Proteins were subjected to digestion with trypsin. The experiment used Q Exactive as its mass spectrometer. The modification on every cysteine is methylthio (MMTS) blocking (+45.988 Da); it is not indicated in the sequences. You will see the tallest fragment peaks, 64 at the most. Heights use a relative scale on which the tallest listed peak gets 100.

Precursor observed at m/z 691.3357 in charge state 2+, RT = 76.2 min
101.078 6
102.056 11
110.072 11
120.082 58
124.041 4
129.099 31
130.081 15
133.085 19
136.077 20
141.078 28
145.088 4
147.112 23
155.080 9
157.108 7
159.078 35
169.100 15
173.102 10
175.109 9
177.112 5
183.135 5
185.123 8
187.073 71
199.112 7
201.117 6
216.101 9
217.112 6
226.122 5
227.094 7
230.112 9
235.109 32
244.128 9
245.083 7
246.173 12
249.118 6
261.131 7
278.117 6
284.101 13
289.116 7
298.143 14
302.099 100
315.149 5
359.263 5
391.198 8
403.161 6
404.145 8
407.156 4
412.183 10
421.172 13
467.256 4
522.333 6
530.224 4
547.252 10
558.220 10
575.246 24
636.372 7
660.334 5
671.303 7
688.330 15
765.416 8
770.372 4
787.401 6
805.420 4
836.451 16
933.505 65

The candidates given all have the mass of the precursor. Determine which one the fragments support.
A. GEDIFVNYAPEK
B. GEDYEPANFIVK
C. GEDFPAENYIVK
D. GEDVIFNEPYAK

The answer is C.

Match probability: 99%
Ion assignments:
m/z 302.099: b3
m/z 187.073: b2
m/z 933.505: y8
m/z 120.082: imm. F
m/z 159.078: a2
m/z 575.246: internal PAENY
m/z 147.112: y1
m/z 136.077: imm. Y
m/z 836.451: y7
m/z 688.330: internal PAENYI
m/z 102.056: imm. E
m/z 412.183: internal PAEN
m/z 765.416: y6
m/z 391.198: internal NYI
m/z 636.372: y5
m/z 522.333: y4
m/z 359.263: y3
m/z 467.256: y8^2
m/z 407.156: internal ENY